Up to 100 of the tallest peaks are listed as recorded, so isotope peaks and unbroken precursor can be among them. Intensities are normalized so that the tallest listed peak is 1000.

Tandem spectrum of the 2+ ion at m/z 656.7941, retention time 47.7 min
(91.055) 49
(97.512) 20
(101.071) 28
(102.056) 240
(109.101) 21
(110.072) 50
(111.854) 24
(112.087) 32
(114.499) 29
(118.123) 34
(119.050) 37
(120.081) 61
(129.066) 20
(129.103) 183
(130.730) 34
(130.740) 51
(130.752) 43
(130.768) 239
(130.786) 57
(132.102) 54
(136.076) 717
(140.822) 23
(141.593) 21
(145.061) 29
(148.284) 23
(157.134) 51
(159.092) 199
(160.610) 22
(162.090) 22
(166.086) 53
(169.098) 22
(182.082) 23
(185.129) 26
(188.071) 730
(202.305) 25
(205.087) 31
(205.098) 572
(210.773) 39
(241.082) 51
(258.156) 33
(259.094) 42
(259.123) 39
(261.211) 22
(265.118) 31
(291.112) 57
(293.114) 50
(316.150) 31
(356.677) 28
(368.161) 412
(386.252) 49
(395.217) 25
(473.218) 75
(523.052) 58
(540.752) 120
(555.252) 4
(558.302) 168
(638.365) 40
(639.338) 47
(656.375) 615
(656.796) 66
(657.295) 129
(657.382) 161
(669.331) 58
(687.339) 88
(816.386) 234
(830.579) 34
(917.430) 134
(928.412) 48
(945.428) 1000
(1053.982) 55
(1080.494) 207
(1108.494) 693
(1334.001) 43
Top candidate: RTKGDEEEYW
How sure: 99%
Calculated monoisotopic mass: 1311.5731 Da; Precursor mass error: +0.4 ppm; Source protein: Spermatogenesis-defective protein 39 homolog (VIPAS39, Q9H9C1); Organism: Homo sapiens; Precursor neutral mass: 1311.574 Da; Residues whose order the peaks leave open: R1-T2, G4-D5
Peak identities:
| m/z | ion |
|---|---|
| 102.06 | immonium E |
| 112.09 | immonium R-17 |
| 136.08 | immonium Y |
| 159.09 | immonium W |
| 205.10 | y1 |
| 241.08 | internal EE-18 |
| 258.16 | b2 |
| 259.09 | internal EE |
| 265.12 | internal EY-28 |
| 293.11 | internal EY |
| 368.16 | y2 |
| 386.25 | b3 |
| 473.22 | b8^2 |
| 558.30 | b5 |
| 656.80 | p^2 |
| 669.33 | b6-18 |
| 687.34 | b6 |
| 816.39 | b7 |
| 917.43 | a8 |
| 945.43 | b8 |
| 1080.49 | a9 |
| 1108.49 | b9 |

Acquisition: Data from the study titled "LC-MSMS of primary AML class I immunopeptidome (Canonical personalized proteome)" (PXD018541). Species: Homo sapiens. Sample details: material: leukemic blasts; clinical group: acute myeloid leukemia; extract: MHC class I peptides. The experiment did not involve protease digestion of the sample. Tandem mass spectra were obtained on Q Exactive HF.